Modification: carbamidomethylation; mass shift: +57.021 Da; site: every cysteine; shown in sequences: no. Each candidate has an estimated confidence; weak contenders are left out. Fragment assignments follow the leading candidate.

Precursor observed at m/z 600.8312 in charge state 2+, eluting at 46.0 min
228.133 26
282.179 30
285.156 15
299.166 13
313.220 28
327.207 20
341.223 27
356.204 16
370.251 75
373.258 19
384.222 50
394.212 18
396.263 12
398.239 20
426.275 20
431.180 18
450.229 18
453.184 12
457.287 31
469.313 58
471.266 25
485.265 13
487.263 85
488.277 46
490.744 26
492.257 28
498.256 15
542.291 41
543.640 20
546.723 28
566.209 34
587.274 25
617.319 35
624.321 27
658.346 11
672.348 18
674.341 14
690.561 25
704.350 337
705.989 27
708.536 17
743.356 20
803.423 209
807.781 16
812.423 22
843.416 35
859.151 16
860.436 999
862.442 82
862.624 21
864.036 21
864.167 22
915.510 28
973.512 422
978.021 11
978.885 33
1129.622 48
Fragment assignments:
373.258  y3 +VVR
488.277  y4 +D
617.319  y5 +E
704.350  y6 +S
803.423  y7 +V
860.436  y8 +G
973.512  y9 +I
487.263  y9^2
1129.622  y11 +GV
228.133  b3 +AGV
341.223  b4 +I
398.239  b5 +G
843.416  y8-NH3
313.220  a4
Peptide call: AGVIGVSEDVVR
Posterior probability: 0.99
Modifications: none
Formula: C51H89N15O18
Backbone bonds with an ion: 8 of 11
Order taken from the database: G2-V3, V10-R12

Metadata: Enzyme used for proteolysis: trypsin. Measured on timsTOF Pro.